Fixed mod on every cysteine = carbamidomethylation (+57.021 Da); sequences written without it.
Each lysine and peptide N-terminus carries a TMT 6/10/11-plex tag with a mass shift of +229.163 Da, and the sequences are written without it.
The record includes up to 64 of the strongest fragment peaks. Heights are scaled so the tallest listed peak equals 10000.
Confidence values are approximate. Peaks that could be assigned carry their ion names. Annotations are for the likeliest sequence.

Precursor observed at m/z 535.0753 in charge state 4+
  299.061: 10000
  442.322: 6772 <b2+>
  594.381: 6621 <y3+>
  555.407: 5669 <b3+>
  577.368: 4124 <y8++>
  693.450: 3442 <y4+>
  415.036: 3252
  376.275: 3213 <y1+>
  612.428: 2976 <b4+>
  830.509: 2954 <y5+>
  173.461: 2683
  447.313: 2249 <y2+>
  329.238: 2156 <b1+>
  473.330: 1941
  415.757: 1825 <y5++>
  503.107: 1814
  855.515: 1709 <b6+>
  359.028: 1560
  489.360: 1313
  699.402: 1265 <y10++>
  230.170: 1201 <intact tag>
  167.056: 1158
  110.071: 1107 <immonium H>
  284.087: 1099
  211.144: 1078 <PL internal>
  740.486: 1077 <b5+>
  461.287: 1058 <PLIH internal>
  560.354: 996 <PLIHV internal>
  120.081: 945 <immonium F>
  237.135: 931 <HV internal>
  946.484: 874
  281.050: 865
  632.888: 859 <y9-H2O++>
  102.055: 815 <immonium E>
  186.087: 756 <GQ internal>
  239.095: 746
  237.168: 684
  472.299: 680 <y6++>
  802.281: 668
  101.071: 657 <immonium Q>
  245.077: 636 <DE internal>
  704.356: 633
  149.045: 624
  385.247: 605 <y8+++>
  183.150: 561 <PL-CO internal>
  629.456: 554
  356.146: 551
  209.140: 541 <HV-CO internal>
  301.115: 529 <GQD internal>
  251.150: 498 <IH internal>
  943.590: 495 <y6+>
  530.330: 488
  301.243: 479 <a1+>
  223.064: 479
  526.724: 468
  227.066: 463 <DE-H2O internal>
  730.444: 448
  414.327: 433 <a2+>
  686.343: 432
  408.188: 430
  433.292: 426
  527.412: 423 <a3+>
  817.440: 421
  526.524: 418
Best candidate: VLLGQDEPLIHVFAK
Confidence in the match: very strong
Alternative assignments: -
Chemical formula: C95[13C]8H167N21[15N]2O25; Monoisotopic mass: 2136.2713 Da; Matched intensity: 64%; Backbone bonds with an ion: 13 of 14; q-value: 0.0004; Species: Homo sapiens; Order taken from the database: P8-L9

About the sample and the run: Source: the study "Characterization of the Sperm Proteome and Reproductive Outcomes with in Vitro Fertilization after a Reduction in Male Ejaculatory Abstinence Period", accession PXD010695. Material from Homo sapiens was analysed. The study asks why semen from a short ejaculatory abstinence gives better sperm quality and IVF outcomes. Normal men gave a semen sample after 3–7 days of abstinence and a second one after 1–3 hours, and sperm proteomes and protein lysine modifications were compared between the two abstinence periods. Experimental condition: material: sperm from semen; clinical group: normal. The digesting enzyme was trypsin. Spectra were recorded on Orbitrap Fusion using HCD fragmentation.